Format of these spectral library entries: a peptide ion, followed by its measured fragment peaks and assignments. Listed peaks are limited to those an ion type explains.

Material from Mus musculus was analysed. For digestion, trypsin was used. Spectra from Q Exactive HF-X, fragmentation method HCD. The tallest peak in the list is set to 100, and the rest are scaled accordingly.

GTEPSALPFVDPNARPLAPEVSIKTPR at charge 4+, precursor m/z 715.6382
[213.088,3] int(DP)
[217.133,24] int(PF-CO)
[227.103,6] int(EP)
[238.118,17] int(PSA-H2O)
[245.128,28] int(PF)
[256.129,33] int(PSA)
[270.108,10] b3-H2O
[288.122,2] b3
[342.216,2] y6-H2O^2+
[344.196,8] int(PFV)
[367.160,11] b4-H2O
[369.213,20] int(PSAL)
[373.215,3] y3
[400.754,4] y7^2+
[459.225,19] int(PFVD)
[501.313,6] y4
[513.804,12] y9^2+
[525.228,4] b6-H2O
[543.235,4] b6
[582.673,13] y16^3+
[583.008,17] y16^3+ isotope
[614.401,3] y5
[628.328,3] a7
[638.313,8] b7-H2O
[654.038,4] y18^3+
[656.323,10] b7
[701.425,9] y6
[703.054,6] y19^3+
[735.412,80] y20^3+
[773.098,7] y21^3+
[800.509,4] y7
[824.980,4] y15^2+
[864.983,5] y16-NH3^2+
[873.503,100] y16^2+
[931.022,30] y17^2+
[972.047,5] y18-NH3^2+
[980.550,34] y18^2+
[1021.511,3] b20-H2O^2+
[1026.589,6] y9
[1054.083,20] y19^2+
[1094.093,3] y20-NH3^2+
[1102.615,58] y20^2+
[1307.751,4] y12
Posterior probability: 99%

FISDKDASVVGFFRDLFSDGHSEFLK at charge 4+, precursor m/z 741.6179
[233.165,100] a2
[244.130,8] int(DK)
[260.198,8] y2
[261.159,22] b2
[380.705,10] y6^2+
[407.264,8] y3
[409.213,24] y7^2+
[446.186,10] int(SDKD)
[463.219,5] b4
[510.244,6] y9^2+
[536.304,8] y4
[623.345,24] y5
[667.665,8] y17^3+
[668.001,12] y17^3+ isotope
[676.584,8] y24^4+
[676.830,16] y24^4+ isotope
[677.083,14] y24^4+ 2nd isotope
[704.850,5] y25^4+
[705.104,15] y25^4+ isotope
[705.349,12] y25^4+ 2nd isotope
[706.333,7] b6
[737.114,14] p-H2O^4+
[737.369,16] p-NH3^4+
[760.397,8] y6
[777.383,8] b7
[817.419,21] y7
[834.421,17] y22^3+
[842.910,11] b15^2+
[846.394,12] b8-H2O
[849.415,9] y14^2+
[853.077,19] b23^3+
[864.413,22] b8
[899.456,7] b16^2+
[901.775,47] y24^3+
[922.948,7] y15^2+
[923.443,11] y15^2+ isotope
[932.441,10] y8
[939.465,7] y25^3+
[942.465,8] y16-H2O^2+
[945.458,9] b9-H2O
[951.464,74] y16^2+
[963.474,24] b9
[991.991,9] y17-H2O^2+
[1000.997,49] y17^2+
[1019.479,15] y9
[1041.507,5] y18-H2O^2+
[1050.528,18] y18^2+
[1074.019,7] b19^2+
[1074.526,13] b19^2+ isotope
[1094.051,15] y19^2+
[1094.547,23] y19^2+ isotope
[1102.531,10] b20^2+
[1129.559,13] y20^2+
[1166.548,9] y10
[1187.091,19] y21^2+
[1279.607,6] y11
Posterior probability: 99%

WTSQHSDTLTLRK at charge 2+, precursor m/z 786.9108
[110.071,26] H immonium
[129.102,78] y1-H2O
[147.113,27] y1
[159.091,16] W immonium
[288.133,27] b2
[517.346,24] y4
[535.800,42] y9^2+
[630.435,16] y5
[634.833,19] y11-NH3^2+
[640.280,26] b5
[643.346,64] y11^2+
[693.865,46] y12^2+
[727.310,15] b6
[731.474,46] y6
[777.885,64] p-H2O^2+
[778.401,100] p-NH3^2+
[842.335,22] b7
[846.502,28] y7
[933.530,99] y8
[1285.675,33] y11
Posterior probability: 99%